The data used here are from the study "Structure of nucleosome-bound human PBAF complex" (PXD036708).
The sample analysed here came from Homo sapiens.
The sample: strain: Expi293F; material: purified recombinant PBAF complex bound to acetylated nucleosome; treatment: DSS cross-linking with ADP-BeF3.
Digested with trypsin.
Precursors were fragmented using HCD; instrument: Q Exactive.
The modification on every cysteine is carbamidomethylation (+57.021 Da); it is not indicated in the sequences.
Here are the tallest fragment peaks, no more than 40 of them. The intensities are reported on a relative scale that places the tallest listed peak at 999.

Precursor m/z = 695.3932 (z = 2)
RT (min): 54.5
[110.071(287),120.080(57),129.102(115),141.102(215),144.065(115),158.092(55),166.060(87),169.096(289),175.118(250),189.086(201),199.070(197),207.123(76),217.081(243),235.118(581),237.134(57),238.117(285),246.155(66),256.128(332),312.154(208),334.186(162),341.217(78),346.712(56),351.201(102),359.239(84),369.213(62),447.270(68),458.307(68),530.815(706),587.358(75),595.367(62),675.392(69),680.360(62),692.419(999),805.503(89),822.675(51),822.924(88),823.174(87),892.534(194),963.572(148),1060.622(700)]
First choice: DTLPASIPHVIAR (prob. 99%)
PTMs: none
Formula: C62H104N18O18
Calculated monoisotopic mass: 1388.7776 Da
Precursor error: -4.1 ppm
Share of listed intensity explained: 90%
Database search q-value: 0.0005
Protein's organism: Homo sapiens
Measured neutral mass: 1388.772 Da
Order taken from the database: D1-T2
Assigned peaks:
175.118,y(1)
246.155,y(2)
359.239,y(3)
458.307,y(4)
595.367,y(5)
692.419,y(6)
346.712,y(6)++
805.503,y(7)
892.534,y(8)
963.572,y(9)
1060.622,y(10)
530.815,y(10)++
587.358,y(11)++
217.081,b(2)
158.092,y(1)-NH3
675.392,y(6)-NH3
199.070,b(2)-H2O
312.154,b(3)-H2O
680.360,b(7)-H2O
189.086,a(2)
141.102,int(PA-CO)
169.096,int(PA)
207.123,int(PH-CO)
235.118,int(PH)
237.134,int(HV)
238.117,int(PAS-H2O)
256.128,int(PAS)
334.186,int(PHV)
369.213,int(LPAS)
447.270,int(IPHV)
110.071,imm(H)